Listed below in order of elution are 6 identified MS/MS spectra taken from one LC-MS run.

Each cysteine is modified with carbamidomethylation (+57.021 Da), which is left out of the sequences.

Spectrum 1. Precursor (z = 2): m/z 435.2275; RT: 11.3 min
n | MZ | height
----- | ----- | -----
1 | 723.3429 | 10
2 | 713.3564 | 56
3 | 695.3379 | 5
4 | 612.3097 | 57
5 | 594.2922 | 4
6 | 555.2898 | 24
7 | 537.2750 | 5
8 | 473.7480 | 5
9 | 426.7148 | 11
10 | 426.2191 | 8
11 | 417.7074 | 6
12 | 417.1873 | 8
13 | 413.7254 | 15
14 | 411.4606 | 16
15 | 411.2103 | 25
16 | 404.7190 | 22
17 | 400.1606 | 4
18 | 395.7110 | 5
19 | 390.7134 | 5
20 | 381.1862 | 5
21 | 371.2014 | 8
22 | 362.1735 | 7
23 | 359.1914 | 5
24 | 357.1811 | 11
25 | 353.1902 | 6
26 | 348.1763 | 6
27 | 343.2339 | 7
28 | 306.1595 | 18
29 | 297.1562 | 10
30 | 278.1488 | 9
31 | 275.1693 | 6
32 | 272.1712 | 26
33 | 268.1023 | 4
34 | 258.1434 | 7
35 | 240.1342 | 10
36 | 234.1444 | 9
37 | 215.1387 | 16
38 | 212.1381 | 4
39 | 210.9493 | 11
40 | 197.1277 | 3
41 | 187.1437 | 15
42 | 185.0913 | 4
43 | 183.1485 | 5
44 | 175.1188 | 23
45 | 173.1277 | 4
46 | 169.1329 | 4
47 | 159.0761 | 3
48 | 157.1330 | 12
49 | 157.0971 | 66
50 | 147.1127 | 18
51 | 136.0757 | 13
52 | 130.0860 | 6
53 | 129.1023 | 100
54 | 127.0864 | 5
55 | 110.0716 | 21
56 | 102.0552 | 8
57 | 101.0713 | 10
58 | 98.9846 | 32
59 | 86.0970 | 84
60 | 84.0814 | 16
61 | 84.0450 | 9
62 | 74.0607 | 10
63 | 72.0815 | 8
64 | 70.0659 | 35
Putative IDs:
- (+43.01)-LTGPSHSK | 99%
Intensity explained: 63% | Taxon: Homo sapiens
Fragment matches: 70.0659 P immonium, 74.0607 T immonium, 84.0814 K-NH3 immonium, 86.0970 L/I immonium, 110.0716 H immonium, 129.1023 a1, 130.0860 y1-NH3, 147.1127 y1, 157.0971 b1, 159.0761 int. TG, 185.0913 int. PS, 234.1444 y2, 240.1342 b2-H2O, 258.1434 b2, 278.1488 y5^2+, 297.1562 b3-H2O, 348.1763 y7-H2O^2+, 353.1902 y3-H2O, 357.1811 y7^2+, 362.1735 b7^2+, 371.2014 y3, 426.2191 prec-H2O^2+, 426.7148 prec-NH3^2+, 537.2750 y5-H2O, 555.2898 y5, 594.2922 y6-H2O, 612.3097 y6, 695.3379 y7-H2O, 713.3564 y7, 723.3429 b7

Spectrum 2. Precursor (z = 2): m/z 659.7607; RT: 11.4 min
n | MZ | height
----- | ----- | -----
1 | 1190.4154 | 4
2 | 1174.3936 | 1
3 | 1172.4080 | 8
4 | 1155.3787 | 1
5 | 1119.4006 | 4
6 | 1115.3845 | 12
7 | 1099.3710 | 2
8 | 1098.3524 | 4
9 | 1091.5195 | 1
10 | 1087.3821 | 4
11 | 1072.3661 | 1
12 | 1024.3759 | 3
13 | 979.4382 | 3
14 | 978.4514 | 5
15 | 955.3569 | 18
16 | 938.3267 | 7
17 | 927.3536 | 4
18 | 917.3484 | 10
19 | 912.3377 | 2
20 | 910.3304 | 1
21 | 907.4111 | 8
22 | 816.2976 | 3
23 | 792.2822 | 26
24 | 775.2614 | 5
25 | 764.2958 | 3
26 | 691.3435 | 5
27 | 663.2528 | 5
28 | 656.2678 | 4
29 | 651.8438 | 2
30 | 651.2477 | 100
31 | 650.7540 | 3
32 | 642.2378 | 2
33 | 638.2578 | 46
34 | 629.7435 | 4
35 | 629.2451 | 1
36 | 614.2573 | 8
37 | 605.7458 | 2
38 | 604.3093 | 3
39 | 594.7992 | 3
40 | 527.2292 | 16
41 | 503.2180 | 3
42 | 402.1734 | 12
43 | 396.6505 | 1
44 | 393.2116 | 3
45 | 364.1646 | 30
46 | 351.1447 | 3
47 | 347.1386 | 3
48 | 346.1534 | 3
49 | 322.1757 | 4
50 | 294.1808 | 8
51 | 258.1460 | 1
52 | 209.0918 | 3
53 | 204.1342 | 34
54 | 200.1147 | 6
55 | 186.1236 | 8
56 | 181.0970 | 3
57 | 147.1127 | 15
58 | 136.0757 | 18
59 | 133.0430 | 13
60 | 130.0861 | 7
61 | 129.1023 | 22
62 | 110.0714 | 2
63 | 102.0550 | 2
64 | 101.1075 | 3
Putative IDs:
- (+43.01)-RSDTCEYCGK | 99%
Intensity explained: 83%
Fragment matches: 101.1075 K immonium, 102.0550 E immonium, 129.1023 y1-H2O, 130.0861 y1-NH3, 133.0430 C(cam) immonium, 136.0757 Y immonium, 147.1127 y1, 186.1236 y2-H2O, 200.1147 b1, 204.1342 y2, 346.1534 y3-H2O, 347.1386 y3-NH3, 364.1646 y3, 396.6505 b6^2+, 402.1734 b3, 503.2180 b4, 527.2292 y4, 638.2578 y5-H2O, 650.7540 prec-H2O^2+, 651.2477 prec-NH3^2+, 656.2678 y5, 663.2528 b5, 764.2958 a6, 775.2614 b6-NH3, 792.2822 b6, 816.2976 y6, 917.3484 y7, 938.3267 b7-NH3, 955.3569 b7, 1098.3524 b8-NH3, 1115.3845 b8, 1119.4006 y9, 1155.3787 b9-NH3, 1172.4080 b9

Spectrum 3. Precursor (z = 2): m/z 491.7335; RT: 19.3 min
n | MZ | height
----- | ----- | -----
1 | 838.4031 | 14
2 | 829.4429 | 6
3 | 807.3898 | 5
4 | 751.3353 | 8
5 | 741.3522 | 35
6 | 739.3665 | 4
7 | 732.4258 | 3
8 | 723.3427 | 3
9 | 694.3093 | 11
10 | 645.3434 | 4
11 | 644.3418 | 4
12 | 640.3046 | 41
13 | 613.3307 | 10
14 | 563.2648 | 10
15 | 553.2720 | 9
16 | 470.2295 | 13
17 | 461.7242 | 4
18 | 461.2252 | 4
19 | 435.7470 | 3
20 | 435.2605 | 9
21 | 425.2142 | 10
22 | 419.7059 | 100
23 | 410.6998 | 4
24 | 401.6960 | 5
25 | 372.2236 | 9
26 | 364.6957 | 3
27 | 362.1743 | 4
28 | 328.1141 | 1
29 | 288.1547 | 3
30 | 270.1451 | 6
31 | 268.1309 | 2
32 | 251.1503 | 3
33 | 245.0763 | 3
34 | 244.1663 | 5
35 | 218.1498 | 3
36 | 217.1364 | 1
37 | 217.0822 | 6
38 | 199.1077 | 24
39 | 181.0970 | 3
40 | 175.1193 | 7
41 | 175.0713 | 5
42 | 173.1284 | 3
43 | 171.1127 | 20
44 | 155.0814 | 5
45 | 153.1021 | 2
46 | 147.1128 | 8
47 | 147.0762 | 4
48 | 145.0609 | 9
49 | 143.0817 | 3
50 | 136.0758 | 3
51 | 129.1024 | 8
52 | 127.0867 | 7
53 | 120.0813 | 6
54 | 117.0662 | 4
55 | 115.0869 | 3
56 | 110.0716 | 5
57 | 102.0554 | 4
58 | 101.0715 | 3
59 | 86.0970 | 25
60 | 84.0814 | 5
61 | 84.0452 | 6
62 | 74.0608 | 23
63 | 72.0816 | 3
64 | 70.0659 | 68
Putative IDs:
- (+43.01)-TPTSQSYR | 99%
Intensity explained: 61% | Taxon: Homo sapiens
Fragment matches: 70.0659 P immonium, 74.0608 T immonium, 84.0452 Q-NH3 immonium, 101.0715 Q immonium, 117.0662 a1, 136.0758 Y immonium, 145.0609 b1, 171.1127 int. PT-CO, 175.1193 y1, 181.0970 int. PT-H2O, 199.1077 int. PT, 362.1743 y6-H2O^2+, 410.6998 y7-H2O^2+, 419.7059 y7^2+, 425.2142 y3, 553.2720 y4, 640.3046 y5, 723.3427 y6-H2O, 741.3522 y6, 838.4031 y7

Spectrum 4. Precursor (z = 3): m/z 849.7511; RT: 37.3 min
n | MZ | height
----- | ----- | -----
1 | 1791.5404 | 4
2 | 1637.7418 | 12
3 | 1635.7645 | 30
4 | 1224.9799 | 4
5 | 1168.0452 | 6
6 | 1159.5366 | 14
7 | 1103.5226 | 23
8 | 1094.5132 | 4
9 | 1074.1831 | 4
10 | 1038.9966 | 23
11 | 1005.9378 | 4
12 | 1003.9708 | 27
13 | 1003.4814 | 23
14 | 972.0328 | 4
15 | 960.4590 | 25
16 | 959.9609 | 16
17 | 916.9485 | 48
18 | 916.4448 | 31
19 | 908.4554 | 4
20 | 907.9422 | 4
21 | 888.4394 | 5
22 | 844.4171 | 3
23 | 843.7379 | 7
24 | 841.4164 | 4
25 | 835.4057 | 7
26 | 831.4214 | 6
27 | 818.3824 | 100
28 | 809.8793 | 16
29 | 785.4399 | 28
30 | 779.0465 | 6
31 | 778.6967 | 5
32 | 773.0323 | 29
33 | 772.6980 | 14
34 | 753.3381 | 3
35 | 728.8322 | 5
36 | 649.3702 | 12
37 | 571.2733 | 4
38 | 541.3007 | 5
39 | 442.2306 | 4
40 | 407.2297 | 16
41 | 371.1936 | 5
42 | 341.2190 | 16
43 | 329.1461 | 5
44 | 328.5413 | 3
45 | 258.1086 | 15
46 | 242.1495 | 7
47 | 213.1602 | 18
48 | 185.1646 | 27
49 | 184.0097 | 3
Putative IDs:
- VLQEASSPVPQETNSNTDNKPYK as its M+1 isotope | 90%
Intensity explained: 71% | Taxon: Homo sapiens
Fragment matches: 185.1646 a2, 213.1602 b2, 242.1495 int. LQ, 258.1086 int. QE, 329.1461 int. QEA, 341.2190 b3, 371.1936 int. LQE, 407.2297 y3, 442.2306 int. LQEA, 541.3007 b5, 649.3702 y5, 778.6967 y21^3+, 809.8793 y14-NH3^2+, 818.3824 y14^2+, 843.7379 prec-NH3^3+, 907.9422 y16-NH3^2+, 916.4448 y16^2+, 916.9485 y16^2+ M+1, 959.9609 y17^2+, 960.4590 y17^2+ M+1, 1003.4814 y18^2+, 1038.9966 y19^2+, 1094.5132 y20-H2O^2+, 1103.5226 y20^2+, 1635.7645 y14

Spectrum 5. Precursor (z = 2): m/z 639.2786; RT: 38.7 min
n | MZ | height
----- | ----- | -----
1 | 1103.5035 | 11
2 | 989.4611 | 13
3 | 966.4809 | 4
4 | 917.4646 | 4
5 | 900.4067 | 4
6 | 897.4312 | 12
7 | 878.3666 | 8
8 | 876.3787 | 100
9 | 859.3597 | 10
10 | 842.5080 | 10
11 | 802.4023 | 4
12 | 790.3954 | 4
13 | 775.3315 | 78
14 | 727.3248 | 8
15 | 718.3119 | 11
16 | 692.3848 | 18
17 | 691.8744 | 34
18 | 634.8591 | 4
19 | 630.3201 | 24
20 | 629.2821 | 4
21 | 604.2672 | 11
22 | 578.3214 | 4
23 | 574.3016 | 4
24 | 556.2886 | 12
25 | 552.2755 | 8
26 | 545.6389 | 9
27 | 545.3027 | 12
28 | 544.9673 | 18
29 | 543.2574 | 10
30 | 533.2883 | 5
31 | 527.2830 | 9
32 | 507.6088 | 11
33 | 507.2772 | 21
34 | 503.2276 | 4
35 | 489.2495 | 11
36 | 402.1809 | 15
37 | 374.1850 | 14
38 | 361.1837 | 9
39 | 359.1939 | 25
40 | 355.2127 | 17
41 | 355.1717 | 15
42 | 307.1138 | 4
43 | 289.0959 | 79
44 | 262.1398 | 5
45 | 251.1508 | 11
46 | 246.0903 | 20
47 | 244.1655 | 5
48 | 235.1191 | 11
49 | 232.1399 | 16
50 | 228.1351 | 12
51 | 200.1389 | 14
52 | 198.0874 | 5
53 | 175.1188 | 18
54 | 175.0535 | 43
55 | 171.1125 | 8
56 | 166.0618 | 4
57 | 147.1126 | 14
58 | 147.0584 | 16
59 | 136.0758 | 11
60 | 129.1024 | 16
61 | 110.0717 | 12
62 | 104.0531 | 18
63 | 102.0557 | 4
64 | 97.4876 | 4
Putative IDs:
- (+43.01)-MNLTGNDQEGR | 99%
Intensity explained: 52% | Taxon: Homo sapiens
Fragment matches: 102.0557 E immonium, 104.0531 M immonium, 147.0584 a1, 175.0535 b1, 175.1188 y1, 200.1389 int. NL-CO, 228.1351 int. NL, 232.1399 y2, 289.0959 b2, 361.1837 y3, 374.1850 a3, 402.1809 b3, 503.2276 b4, 604.2672 y5, 718.3119 y6, 775.3315 y7, 859.3597 y8-NH3, 876.3787 y8, 989.4611 y9, 1103.5035 y10

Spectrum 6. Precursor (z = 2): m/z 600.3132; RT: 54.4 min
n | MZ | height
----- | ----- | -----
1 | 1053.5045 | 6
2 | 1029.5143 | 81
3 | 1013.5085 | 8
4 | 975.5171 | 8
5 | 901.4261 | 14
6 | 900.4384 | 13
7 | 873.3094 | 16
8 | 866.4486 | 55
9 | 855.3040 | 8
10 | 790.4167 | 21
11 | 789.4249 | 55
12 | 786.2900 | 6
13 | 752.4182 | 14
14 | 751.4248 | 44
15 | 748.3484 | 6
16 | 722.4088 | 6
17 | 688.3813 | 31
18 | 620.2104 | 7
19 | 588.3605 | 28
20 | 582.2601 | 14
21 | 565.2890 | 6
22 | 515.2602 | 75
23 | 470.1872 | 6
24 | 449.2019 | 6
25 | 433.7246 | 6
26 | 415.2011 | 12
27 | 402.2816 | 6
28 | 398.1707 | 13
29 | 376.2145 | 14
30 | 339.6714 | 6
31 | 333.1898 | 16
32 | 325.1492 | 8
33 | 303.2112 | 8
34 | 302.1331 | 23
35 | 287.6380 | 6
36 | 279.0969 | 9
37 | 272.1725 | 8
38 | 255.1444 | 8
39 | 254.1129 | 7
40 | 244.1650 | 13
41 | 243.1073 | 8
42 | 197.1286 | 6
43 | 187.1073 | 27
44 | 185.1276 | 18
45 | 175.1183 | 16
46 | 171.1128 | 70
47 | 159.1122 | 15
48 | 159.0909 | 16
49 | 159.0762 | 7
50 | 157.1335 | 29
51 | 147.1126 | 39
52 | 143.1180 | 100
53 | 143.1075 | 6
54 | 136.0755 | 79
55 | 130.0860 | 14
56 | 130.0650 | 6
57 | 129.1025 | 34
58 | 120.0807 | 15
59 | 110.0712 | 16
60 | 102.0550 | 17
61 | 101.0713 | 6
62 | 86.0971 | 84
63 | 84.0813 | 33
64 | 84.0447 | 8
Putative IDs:
- AVYDYWVRK | 99%
Intensity explained: 53% | Taxon: Homo sapiens
Fragment matches: 84.0813 K-NH3 immonium, 129.1025 y1-H2O, 130.0860 y1-NH3, 136.0755 Y immonium, 143.1180 a2, 147.1126 y1, 159.0909 W immonium, 171.1128 b2, 279.0969 int. YD, 303.2112 y2, 376.2145 y5^2+, 402.2816 y3, 433.7246 y6^2+, 449.2019 b4, 515.2602 y7^2+, 588.3605 y4, 751.4248 y5, 866.4486 y6, 1029.5143 y7, 1053.5045 b8

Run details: organism=Homo sapiens. The sample: strain: U2OS; treatment: hydroxyurea; time: 2 h; extract: His10-SUMO-2 conjugate purification (denaturing). The protein sample was treated with trypsin for digestion. Dissociation method: HCD.